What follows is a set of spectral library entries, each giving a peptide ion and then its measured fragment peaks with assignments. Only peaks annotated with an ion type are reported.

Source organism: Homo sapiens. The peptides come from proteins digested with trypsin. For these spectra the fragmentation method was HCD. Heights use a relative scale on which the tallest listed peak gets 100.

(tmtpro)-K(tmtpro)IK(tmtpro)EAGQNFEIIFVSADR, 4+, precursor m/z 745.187
```
	1310.668, 12 y11
	1196.632, 14 y10
	1121.110, 10 y17(2+)
	1049.557, 19 y9
	1029.609, 22 b10(2+)
	920.517, 46 y8
	891.548, 8 b8(2+)
	807.434, 67 y7
	741.996, 10 b5(2+)
	724.438, 28 b11(3+)
	706.479, 7 b4(2+)
	694.349, 92 y6
	686.743, 100 b10(3+)
	643.732, 17 b9(3+)
	594.706, 65 b8(3+)
	556.693, 27 b7(3+)
	547.283, 33 y5
	514.341, 8 b6(3+)+i
	514.004, 7 b6(3+)
	448.213, 31 y4
	428.309, 7 b3(3+)
	247.144, 6 internal-FV
	219.149, 8 internal-FV-CO
	175.119, 63 y1
	120.081, 19 immonium F
```
Assignment confidence: 99%

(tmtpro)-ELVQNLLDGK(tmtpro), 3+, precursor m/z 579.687
```
	1001.598, 6 b6
	963.581, 2 y6
	888.512, 50 b5
	871.485, 4 b5-NH3
	860.517, 7 a5
	849.540, 3 y5
	774.469, 49 b4
	746.480, 4 a4
	736.454, 35 y4
	718.443, 3 y4-H2O
	646.411, 98 b3
	628.401, 2 b3-H2O
	623.370, 76 y3
	618.416, 8 a3
	605.359, 7 y3-H2O
	547.343, 100 b2
	529.333, 3 b2-H2O
	519.347, 6 a2
	508.343, 54 y2
	451.322, 10 y1
	434.259, 28 b1
	356.193, 2 internal-QNL
	342.177, 2 internal-VQN
	341.218, 2 internal-LVQ
	305.216, 6 intact tag
	243.109, 20 internal-QN
	229.119, 2 internal-LD
	228.134, 8 internal-VQ
	201.123, 2 internal-LD-CO
	200.139, 9 internal-VQ-CO
```
Assignment confidence: 99%

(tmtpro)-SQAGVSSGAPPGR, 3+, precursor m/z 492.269
```
	884.456, 3 y10
	827.431, 3 y9
	816.451, 3 b6-H2O
	747.433, 12 b5
	728.367, 48 y8
	719.438, 7 a5
	710.357, 4 y8-H2O
	648.365, 100 b4
	641.335, 30 y7
	631.339, 5 b4-NH3
	620.369, 3 a4
	591.344, 26 b3
	563.349, 6 a3
	554.304, 35 y6
	520.306, 46 b2
	502.296, 4 b2-H2O
	497.282, 11 y5
	426.246, 55 y4
	409.219, 23 y4-NH3
	408.236, 4 y4-H2O
	392.247, 10 b1
	329.193, 14 y3
	312.167, 7 y3-NH3
	305.216, 3 intact tag
	303.130, 2 internal-SSGA
	244.130, 3 internal-GVS
	232.093, 5 internal-SSG
	226.118, 4 internal-GAP
	216.098, 2 internal-SGA
	214.082, 11 internal-SSG-H2O
	213.627, 17 y4(2+)
	187.108, 3 internal-VS
	175.119, 11 y1
	175.071, 3 internal-SS
	169.097, 3 internal-AP
	158.092, 2 y1-NH3
	157.061, 5 internal-SS-H2O
	147.076, 5 internal-SS-CO
	145.061, 3 internal-SG
```
Assignment confidence: 99%

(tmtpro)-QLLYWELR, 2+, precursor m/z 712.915
```
	1137.625, 18 b6
	1008.580, 10 b5
	992.553, 14 y7
	879.471, 12 y6
	822.504, 43 b4
	766.385, 13 y5
	659.442, 51 b3
	603.324, 13 y4
	546.358, 38 b2
	479.192, 8 internal-YWE
	433.275, 43 b1
	405.280, 8 a1
	390.237, 9 internal-LLY
	305.215, 74 intact tag
	288.203, 88 y2
	271.176, 17 y2-NH3
	175.119, 100 y1
	159.091, 49 immonium W
	158.092, 18 y1-NH3
	136.076, 53 immonium Y
	112.087, 11 immonium R-NH3
```
Assignment confidence: 99%